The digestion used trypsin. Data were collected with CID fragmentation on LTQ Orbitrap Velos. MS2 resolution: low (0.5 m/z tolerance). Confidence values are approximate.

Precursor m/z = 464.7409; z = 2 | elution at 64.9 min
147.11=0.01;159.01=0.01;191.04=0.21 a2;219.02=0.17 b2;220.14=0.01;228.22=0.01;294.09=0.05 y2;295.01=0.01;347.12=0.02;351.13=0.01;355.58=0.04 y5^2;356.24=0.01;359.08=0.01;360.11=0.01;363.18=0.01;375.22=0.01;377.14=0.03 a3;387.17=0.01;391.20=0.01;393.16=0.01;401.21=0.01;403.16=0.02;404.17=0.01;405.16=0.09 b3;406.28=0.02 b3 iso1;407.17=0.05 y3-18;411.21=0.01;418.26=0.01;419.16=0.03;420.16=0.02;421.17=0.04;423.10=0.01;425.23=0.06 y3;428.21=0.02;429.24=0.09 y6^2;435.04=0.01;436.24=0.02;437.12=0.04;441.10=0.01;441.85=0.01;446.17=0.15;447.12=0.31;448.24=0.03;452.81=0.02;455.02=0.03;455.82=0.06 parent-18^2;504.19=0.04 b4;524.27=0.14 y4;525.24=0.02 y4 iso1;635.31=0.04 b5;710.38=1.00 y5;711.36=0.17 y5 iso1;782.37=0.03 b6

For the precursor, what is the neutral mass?
The calculation (m/z − 1.00728) × 2 returns 927.467 Da.

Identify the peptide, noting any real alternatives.
AFWVMFK
Confidence: 99%